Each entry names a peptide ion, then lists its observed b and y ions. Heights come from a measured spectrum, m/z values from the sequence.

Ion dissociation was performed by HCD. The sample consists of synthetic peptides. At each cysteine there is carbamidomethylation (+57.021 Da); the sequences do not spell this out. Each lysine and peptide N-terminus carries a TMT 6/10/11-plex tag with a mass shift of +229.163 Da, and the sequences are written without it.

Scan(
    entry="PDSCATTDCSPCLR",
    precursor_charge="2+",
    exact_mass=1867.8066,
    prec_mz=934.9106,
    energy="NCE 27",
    mzs=[175.119,442.250,529.282,545.286,632.318,689.313,760.350,792.349,861.397,907.376,962.445,1008.424,1077.472,1109.471,1180.509,1237.503,1324.535,1427.571],
    intensities=[270,1000,100,160,70,80,90,1000,110,90,70,100,760,90,80,60,140,360],
    label=["y1","b2","b3","y4","y5","b4","b5","y6","b6","y7","b7","y8","b8","y9","y10","b9","b10","y12"]
)

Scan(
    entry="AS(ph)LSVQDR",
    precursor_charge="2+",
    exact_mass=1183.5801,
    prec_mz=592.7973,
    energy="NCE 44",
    mzs=[175.119,290.146,301.207,418.204,468.206,517.273,604.305,717.389,895.449],
    intensities=[1000,70,210,60,20,60,70,90,10],
    label=["y1","y2","b1","y3","b2","y4","y5","y6","b6"]
)

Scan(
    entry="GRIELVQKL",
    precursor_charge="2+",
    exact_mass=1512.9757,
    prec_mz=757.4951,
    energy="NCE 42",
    mzs=[287.192,343.213,443.293,489.360,556.377,617.418,685.419,691.948,716.487,798.503,829.571,897.572,958.613,1025.630,1071.698],
    intensities=[280,160,1000,820,120,580,980,400,560,280,360,400,340,600,220],
    label=["b1","b4++","b2","y2","b3","y3","b4","b8++","y4","b5","y5","b6","y6","b7","y7"]
)

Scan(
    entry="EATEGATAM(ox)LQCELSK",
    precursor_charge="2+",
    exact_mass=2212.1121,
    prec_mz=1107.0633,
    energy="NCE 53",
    mzs=[359.213,376.276,430.250,463.308,531.298,576.392,660.340,717.362,788.399,889.446,960.484],
    intensities=[1000,210,510,160,280,80,210,330,170,100,40],
    label=["b1","y1","b2","y2","b3","y3","b4","b5","b6","b7","b8"]
)

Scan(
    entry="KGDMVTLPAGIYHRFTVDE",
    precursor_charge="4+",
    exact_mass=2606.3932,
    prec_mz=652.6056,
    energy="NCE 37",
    mzs=[148.060,263.087,294.218,380.242,445.762,452.220,495.296,533.751,545.820,602.362,650.889,666.717,686.407,702.849,714.918,715.740,749.422,759.477,766.373,771.460,903.432,989.585,1066.495,1090.633,1203.717,1236.601,1307.638,1404.691],
    intensities=[140,170,30,410,270,30,380,30,1000,800,50,40,120,50,250,40,70,30,90,30,190,40,160,60,40,60,50,50],
    label=["y1","y2","b1++","b3++","b4++","y7++","b5++","y8++","b6++","b7++","b8++","b14+++","b9++","y12++","b10++","b15+++","b16+++","b3","y6","b11++","y7","b5","y8","b6","b7","y10","y11","y12"]
)

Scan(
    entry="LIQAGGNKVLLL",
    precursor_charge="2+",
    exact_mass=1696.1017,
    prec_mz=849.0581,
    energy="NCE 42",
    mzs=[245.186,343.254,456.338,457.338,584.397,620.893,621.393,655.434,670.427,712.456,726.969,783.511,814.596,883.520,928.639,985.661,1042.682,1113.719,1241.778,1354.862],
    intensities=[10,1000,470,70,390,520,200,140,330,70,200,50,40,110,20,20,60,60,60,30],
    label=["y2","b1","b2","y4","b3","b8++","y10++","b4","b9++","b5","b10++","b11++","y5","b7","y6","y7","y8","y9","y10","y11"]
)

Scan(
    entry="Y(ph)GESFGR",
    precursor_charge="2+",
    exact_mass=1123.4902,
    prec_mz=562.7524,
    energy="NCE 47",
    mzs=[175.119,232.140,379.209,466.241,473.200,530.221,595.283,652.305,659.264,746.296,893.364],
    intensities=[1000,380,230,420,280,340,40,150,410,190,20],
    label=["y1","y2","y3","y4","b1","b2","y5","y6","b3","b4","b5"]
)

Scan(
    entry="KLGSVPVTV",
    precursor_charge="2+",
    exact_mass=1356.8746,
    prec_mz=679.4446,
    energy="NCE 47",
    mzs=[118.086,219.134,415.255,422.786,472.321,520.847,587.428,700.512,757.534,844.566,943.634],
    intensities=[50,260,10,1000,220,20,140,40,90,150,40],
    label=["y1","y2","y4","b4++","b5++","b6++","b1","b2","b3","b4","b5"]
)

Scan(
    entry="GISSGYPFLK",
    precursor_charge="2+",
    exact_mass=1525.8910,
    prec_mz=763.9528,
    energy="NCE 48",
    mzs=[287.192,376.276,400.276,487.308,489.360,574.340,631.361,636.428,733.481,794.425,891.477,1038.546],
    intensities=[1000,510,390,270,220,280,530,70,220,200,20,10],
    label=["b1","y1","b2","b3","y2","b4","b5","y3","y4","b6","b7","b8"]
)

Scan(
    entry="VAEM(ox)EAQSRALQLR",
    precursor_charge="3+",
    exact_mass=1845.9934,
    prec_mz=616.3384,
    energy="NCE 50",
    mzs=[175.119,288.203,329.239,378.746,400.276,416.262,422.262,486.291,521.809,529.318,586.331,600.383,676.354,805.396,843.516],
    intensities=[1000,150,650,90,750,160,40,40,120,950,70,390,50,30,10],
    label=["y1","y2","b1","y6++","b2","y3","y7++","y8++","y9++","b3","y10++","y5","b4","b5","y7"]
)

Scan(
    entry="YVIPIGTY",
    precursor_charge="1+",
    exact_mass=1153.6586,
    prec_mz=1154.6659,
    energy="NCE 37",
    mzs=[182.081,393.234,492.302,550.287,605.386,702.439,815.523],
    intensities=[20,760,1000,40,360,20,10],
    label=["y1","b1","b2","y5","b3","b4","b5"]
)

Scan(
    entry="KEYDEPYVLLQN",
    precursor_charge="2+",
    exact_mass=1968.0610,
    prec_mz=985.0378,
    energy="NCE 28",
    mzs=[261.119,374.203,487.287,586.356,587.428,610.832,692.363,716.471,741.898,798.440,846.472,854.982,879.534,919.011,975.515,994.561,1123.604,1383.720,1482.788,1595.872,1708.956],
    intensities=[140,70,40,20,10,30,230,10,740,1000,30,380,10,220,10,90,70,30,60,50,20],
    label=["y2","y3","y4","y5","b1","b6++","b7++","b2","b8++","b9++","y7","b10++","b3","b11++","y8","b4","b5","b7","b8","b9","b10"]
)

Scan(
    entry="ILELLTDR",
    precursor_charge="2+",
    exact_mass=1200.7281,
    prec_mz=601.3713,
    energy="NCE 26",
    mzs=[175.119,290.146,343.254,391.194,456.338,504.278,585.381,617.362,698.465,746.404,811.549,859.488,912.597,1027.624],
    intensities=[1000,20,270,30,100,30,230,200,160,90,160,280,70,620],
    label=["y1","y2","b1","y3","b2","y4","b3","y5","b4","y6","b5","y7","b6","b7"]
)